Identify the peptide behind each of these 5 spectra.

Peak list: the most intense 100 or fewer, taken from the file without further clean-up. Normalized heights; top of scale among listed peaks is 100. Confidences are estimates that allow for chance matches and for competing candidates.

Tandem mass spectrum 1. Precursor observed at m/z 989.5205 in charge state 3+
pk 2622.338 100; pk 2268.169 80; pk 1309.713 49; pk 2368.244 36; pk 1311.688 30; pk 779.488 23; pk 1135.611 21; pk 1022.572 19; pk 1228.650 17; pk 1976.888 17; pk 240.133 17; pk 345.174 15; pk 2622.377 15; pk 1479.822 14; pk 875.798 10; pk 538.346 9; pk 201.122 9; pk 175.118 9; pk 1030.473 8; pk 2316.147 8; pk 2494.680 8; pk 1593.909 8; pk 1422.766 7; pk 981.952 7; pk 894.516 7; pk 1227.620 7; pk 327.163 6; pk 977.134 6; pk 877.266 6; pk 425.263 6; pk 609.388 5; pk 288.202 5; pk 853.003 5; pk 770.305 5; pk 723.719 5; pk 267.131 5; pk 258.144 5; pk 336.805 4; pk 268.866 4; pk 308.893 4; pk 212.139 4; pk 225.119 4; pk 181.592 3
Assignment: GSLSPASVGSDTLSDLGISSLQDGLALHIR, strong, 90%
Mass error: +1.4 ppm
Species: Homo sapiens
Interpreted peaks: 175.118 -> y(1) | 288.202 -> y(2) | 425.263 -> y(3) | 538.346 -> y(4) | 609.388 -> y(5) | 779.488 -> y(7) | 894.516 -> y(8) | 1022.572 -> y(9) | 1309.713 -> y(12) | 1479.822 -> y(14) | 2268.169 -> y(22) | 2622.377 -> y(26) | 1311.688 -> y(26)++ | 258.144 -> b(3) | 345.174 -> b(4) | 240.133 -> b(3)-H2O | 327.163 -> b(4)-H2O | 201.122 -> internal SL

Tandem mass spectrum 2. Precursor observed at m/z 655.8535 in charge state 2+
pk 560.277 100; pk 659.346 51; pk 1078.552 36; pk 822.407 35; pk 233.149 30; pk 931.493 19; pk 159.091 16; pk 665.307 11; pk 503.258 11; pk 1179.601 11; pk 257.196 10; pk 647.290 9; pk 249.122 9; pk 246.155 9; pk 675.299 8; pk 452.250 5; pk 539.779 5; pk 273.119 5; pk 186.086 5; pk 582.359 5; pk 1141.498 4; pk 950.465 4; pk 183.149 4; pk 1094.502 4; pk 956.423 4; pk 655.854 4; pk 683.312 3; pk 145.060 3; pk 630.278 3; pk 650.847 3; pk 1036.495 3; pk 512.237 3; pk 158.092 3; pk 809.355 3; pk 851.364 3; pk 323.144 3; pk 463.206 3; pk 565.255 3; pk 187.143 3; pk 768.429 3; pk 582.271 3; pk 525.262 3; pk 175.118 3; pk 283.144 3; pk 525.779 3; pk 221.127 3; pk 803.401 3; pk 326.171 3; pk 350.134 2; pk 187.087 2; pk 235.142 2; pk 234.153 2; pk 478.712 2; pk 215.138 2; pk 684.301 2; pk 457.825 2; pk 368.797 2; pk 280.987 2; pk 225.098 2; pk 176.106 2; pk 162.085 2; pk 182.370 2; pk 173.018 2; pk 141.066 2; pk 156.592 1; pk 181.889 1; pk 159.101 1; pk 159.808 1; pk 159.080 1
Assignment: KKPLDGEYFTL, very strong, 99%
Mass error: +0.5 ppm
Species: Homo sapiens
Interpreted peaks: 233.149 -> y(2) | 257.196 -> b(2) | 582.359 -> b(5) | 768.429 -> b(7) | 931.493 -> b(8) | 1078.552 -> b(9) | 539.779 -> b(9)++ | 1179.601 -> b(10) | 215.138 -> y(2)-H2O | 1036.495 -> y(9)-H2O | 655.854 -> precursor++ | 326.171 -> internal PLD | 350.134 -> internal GEY | 512.237 -> internal PLDGE | 675.299 -> internal PLDGEY | 234.153 -> y(2) isotope

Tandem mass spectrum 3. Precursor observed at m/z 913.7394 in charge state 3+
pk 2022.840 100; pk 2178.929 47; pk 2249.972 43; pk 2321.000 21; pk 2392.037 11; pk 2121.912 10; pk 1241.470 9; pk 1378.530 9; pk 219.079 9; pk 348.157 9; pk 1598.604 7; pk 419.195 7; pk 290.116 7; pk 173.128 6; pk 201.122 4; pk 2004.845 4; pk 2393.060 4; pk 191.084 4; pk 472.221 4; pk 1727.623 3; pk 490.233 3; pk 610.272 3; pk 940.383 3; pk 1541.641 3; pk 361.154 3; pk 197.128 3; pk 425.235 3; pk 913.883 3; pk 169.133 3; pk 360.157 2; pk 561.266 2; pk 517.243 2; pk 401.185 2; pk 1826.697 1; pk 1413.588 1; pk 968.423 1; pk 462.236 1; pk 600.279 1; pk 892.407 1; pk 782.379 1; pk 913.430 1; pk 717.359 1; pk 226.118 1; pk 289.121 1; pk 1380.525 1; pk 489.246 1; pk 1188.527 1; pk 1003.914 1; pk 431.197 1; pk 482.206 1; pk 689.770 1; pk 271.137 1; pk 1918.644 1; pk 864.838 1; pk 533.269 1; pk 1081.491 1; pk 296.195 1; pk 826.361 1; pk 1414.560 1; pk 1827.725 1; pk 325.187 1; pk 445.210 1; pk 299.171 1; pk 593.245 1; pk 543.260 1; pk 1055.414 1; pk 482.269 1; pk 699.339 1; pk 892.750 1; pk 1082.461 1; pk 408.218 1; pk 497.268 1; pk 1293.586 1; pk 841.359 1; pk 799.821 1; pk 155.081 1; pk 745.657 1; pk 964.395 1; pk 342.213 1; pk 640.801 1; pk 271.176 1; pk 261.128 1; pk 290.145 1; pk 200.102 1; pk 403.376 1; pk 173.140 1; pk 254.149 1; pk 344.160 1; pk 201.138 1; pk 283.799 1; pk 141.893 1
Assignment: SIM[Oxidation]AAAGVPVVEGYHGEDQSDQC[Cysteinyl]LK, strong, 90%
Mass error: -0.8 ppm
Species: Homo sapiens
Interpreted peaks: 482.206 -> y(3) | 610.272 -> y(4) | 940.383 -> y(7) | 1055.414 -> y(8) | 1241.470 -> y(10) | 1378.530 -> y(11) | 689.770 -> y(11)++ | 1598.604 -> y(13) | 2022.840 -> y(17) | 2121.912 -> y(18) | 2178.929 -> y(19) | 2249.972 -> y(20) | 2321.000 -> y(21) | 2392.037 -> y(22) | 201.122 -> b(2) | 348.157 -> b(3) | 419.195 -> b(4) | 490.233 -> b(5) | 561.266 -> b(6) | 717.359 -> b(8) | 593.245 -> y(4)-NH3 | 2004.845 -> y(17)-H2O | 401.185 -> b(4)-H2O | 472.221 -> b(5)-H2O | 497.268 -> b(6)-CH4SO | 543.260 -> b(6)-H2O | 600.279 -> b(7)-H2O | 699.339 -> b(8)-H2O | 173.128 -> a(2) | 462.236 -> a(5) | 533.269 -> a(6) | 892.407 -> precursor-CH4SO+++ | 169.133 -> internal VP-CO | 191.084 -> internal M[Oxidation]A-CO | 197.128 -> internal VP | 200.102 -> internal AAG | 219.079 -> internal M[Oxidation]A | 254.149 -> internal GVP | 261.128 -> internal IM[Oxidation] | 271.137 -> internal AAAG | 290.116 -> internal M[Oxidation]AA | 296.195 -> internal VPV | 299.171 -> internal AAGV | 325.187 -> internal AGVP | 361.154 -> internal M[Oxidation]AAA | 425.235 -> internal PVVE | 2393.060 -> y(22) isotope

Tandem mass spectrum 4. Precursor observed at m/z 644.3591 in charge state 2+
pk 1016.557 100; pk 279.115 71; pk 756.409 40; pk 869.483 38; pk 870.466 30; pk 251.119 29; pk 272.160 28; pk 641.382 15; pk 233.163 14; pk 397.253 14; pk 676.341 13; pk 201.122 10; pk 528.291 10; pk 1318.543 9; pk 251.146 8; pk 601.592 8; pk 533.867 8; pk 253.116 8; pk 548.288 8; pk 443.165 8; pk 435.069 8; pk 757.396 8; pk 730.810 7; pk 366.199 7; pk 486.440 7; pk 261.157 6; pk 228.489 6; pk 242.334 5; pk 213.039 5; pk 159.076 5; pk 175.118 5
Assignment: TGIFLDLMHLK, very strong, 99%
Mass error: -1.6 ppm
Species: Homo sapiens
Interpreted peaks: 397.253 -> y(3) | 528.291 -> y(4) | 641.382 -> y(5) | 756.409 -> y(6) | 869.483 -> y(7) | 1016.557 -> y(8) | 159.076 -> b(2) | 272.160 -> b(3) | 233.163 -> internal IF-CO | 261.157 -> internal IF

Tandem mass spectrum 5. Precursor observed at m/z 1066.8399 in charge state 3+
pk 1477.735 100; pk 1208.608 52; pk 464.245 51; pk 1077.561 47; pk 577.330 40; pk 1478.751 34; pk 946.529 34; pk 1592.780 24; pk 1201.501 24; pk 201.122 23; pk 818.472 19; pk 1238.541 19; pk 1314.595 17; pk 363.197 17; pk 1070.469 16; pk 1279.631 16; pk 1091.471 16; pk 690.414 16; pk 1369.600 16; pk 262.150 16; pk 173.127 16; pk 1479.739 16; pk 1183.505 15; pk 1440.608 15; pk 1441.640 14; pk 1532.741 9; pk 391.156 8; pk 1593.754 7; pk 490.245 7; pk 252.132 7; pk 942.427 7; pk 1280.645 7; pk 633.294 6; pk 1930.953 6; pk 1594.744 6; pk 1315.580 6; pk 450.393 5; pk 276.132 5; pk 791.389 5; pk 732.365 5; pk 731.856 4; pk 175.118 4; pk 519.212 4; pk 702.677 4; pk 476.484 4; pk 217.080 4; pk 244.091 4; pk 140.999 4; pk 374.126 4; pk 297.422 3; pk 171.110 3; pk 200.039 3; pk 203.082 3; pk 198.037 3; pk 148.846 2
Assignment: TVVSEFYDEM[Oxidation]IFQDPTAMMQQLLTTSR selected as M+1, strong, 90%
Species: Homo sapiens
Interpreted peaks: 175.118 -> y(1) | 262.150 -> y(2) | 363.197 -> y(3) | 464.245 -> y(4) | 577.330 -> y(5) | 690.414 -> y(6) | 818.472 -> y(7) | 946.529 -> y(8) | 1077.561 -> y(9) | 1208.608 -> y(10) | 1279.631 -> y(11) | 1477.735 -> y(13) | 1592.780 -> y(14) | 201.122 -> b(2) | 1070.469 -> b(9) | 173.127 -> a(2) | 203.082 -> internal AM | 217.080 -> internal SE | 244.091 -> internal QD | 276.132 -> internal FQ | 1280.645 -> y(11) isotope | 1478.751 -> y(13) isotope

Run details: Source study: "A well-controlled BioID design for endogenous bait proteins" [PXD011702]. The sample is from Homo sapiens. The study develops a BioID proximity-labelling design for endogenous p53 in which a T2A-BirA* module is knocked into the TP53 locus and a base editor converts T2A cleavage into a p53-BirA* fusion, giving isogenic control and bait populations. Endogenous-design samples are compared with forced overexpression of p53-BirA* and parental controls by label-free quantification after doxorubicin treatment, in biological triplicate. Proteins were proteolysed with trypsin. MS/MS acquired on Q Exactive. Peaks come from MaxQuant's processed lists, in which most multiply charged fragments are given as 1+.